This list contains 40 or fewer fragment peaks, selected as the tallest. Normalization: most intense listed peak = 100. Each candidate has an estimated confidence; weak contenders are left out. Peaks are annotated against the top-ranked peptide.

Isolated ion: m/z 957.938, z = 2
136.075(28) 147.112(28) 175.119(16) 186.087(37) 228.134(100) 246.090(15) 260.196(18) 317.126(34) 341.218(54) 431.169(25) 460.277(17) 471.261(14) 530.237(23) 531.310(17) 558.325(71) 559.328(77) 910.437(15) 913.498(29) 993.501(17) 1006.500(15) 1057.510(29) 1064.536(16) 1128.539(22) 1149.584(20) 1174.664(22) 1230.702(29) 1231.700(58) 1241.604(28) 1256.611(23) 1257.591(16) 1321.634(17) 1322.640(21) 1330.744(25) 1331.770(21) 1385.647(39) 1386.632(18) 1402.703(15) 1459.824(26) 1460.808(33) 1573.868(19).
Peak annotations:
| m/z | ion |
|---|---|
| 147.11 | y(1) +K |
| 260.20 | y(2) +I |
| 460.28 | y(4) +AE |
| 531.31 | y(5) +A |
| 910.44 | y(8) +M(ox)TM |
| 1057.51 | y(9) +F |
| 1128.54 | y(10) +A |
| 1256.61 | y(11) +Q |
| 1385.65 | y(12) +E |
| 186.09 | b(2) +NA |
| 317.13 | b(3) +M |
| 431.17 | b(4) +N |
| 530.24 | b(5) +V |
| 993.50 | y(9)-CH4SO |
| 1064.54 | y(10)-CH4SO |
| 1321.63 | y(12)-CH4SO |
| 1322.64 | y(12)-CH4SO M+1 |
Peptide call: NAMNVEQAFM(ox)TMAAEIK, uncertain; NAMNVEQAFMTM(ox)AAEIK, uncertain
Localization is not certain.
Species: Nasonia vitripennis

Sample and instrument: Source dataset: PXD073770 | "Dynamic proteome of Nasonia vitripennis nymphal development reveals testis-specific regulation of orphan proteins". The sample originates from Nasonia vitripennis. The enzyme used for digestion was trypsin. Run on Q Exactive HF.